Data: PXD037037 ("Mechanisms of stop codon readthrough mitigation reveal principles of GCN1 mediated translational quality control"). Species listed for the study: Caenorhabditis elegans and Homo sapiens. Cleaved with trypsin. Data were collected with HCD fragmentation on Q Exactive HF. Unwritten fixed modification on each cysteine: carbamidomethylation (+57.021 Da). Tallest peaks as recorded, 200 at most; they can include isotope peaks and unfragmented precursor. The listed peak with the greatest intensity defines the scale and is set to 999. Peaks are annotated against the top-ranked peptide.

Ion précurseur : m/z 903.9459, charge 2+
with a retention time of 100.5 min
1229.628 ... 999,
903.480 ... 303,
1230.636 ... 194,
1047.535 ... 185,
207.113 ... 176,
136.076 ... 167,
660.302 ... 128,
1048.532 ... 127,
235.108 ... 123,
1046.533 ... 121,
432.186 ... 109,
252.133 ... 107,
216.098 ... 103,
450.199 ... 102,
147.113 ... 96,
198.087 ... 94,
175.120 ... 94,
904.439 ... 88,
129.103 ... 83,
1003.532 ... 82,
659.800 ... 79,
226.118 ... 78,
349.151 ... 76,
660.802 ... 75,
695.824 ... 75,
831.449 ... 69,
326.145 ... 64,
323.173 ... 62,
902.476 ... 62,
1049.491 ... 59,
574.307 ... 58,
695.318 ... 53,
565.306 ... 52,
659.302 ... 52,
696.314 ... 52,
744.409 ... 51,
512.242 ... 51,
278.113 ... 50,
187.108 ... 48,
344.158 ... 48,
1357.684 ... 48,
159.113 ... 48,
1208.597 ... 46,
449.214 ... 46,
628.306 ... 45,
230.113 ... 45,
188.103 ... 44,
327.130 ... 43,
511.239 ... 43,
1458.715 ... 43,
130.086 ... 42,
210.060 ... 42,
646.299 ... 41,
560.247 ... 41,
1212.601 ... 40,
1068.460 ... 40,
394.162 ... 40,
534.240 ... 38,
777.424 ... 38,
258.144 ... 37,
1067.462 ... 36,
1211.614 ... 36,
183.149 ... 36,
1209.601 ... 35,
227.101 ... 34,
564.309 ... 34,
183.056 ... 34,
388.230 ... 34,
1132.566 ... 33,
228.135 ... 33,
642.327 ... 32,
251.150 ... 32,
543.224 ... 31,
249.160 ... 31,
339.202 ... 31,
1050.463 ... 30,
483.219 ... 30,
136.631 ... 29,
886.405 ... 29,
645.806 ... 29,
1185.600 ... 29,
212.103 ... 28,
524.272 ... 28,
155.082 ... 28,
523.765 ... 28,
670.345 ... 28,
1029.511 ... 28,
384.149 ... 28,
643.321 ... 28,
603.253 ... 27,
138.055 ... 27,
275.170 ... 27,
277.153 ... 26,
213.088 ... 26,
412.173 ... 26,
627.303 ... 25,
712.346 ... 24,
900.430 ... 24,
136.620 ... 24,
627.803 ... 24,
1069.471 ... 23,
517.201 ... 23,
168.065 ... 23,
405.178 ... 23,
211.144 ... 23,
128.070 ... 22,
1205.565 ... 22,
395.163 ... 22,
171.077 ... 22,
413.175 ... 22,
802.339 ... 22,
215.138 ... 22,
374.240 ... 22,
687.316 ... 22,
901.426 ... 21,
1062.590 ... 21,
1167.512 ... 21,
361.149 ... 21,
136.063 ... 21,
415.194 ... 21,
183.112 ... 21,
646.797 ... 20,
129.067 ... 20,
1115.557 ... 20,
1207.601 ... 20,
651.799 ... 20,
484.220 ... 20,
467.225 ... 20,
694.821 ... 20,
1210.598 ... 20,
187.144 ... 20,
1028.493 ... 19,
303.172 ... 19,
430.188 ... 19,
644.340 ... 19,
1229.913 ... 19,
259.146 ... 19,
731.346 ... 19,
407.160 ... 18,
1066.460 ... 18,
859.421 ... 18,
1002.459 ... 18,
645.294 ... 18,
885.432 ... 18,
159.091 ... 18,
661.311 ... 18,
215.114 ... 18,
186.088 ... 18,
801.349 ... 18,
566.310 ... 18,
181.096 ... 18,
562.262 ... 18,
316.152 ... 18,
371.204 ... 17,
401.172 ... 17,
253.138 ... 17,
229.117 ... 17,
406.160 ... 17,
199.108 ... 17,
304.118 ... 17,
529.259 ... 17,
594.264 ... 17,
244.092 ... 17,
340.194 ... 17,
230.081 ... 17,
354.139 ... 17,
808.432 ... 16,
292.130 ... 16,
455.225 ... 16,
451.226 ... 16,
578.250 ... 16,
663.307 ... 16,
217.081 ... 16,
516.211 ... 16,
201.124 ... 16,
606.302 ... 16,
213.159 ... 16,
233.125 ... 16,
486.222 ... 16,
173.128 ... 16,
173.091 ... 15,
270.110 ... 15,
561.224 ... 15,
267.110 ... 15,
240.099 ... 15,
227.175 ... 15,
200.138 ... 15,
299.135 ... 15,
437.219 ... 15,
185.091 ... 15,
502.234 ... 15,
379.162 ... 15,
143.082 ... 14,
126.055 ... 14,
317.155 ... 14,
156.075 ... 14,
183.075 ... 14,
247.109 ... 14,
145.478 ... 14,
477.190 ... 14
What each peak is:
1229.63,y(11)
1230.64,y(11) 13C
207.11,a(2)
136.08,imm(Y)
235.11,b(2)
432.19,b(4)-H2O
216.10,internal-NT
450.20,b(4)
198.09,internal-NT-H2O
175.12,y(1)
1003.53,y(9)
226.12,internal-QP
349.15,b(3)
831.45,y(7)
326.15,internal-NTQ-H2O
574.31,y(4)
744.41,y(6)
278.11,internal-YN
344.16,internal-NTQ
1357.68,y(12)
230.11,internal-TQ
188.10,internal-NT-CO
560.25,b(5)-H2O
1212.60,y(11)-NH3
258.14,internal-SGI
1211.61,y(11)-H2O
227.10,internal-PE
388.23,y(3)
1132.57,y(10)
212.10,internal-TQ-H2O
155.08,internal-TA-H2O
670.35,y(12)-H2O²⁺
361.15,internal-YNT-H2O
1115.56,y(10)-NH3
859.42,y(15)-H2O²⁺
159.09,imm(W)
371.20,y(3)-NH3
199.11,internal-PE-CO
486.22,internal-PETAS
173.09,internal-TA
379.16,internal-YNT
Top candidate: AYNTQPETASGIWNVR, probability 99%
Modified residues: none
Calculated monoisotopic mass: 1805.8697 Da
Error: +4.2 ppm
Matched intensity: 40%
Backbone bonds with an ion: 11 of 15
Protein match: sulfite oxidase (suox-1, Q9XTQ8)
Position in protein: 510-525
Organism: Caenorhabditis elegans
Order taken from the database: A1-Y2, T8-A9, G11-I12, N14-V15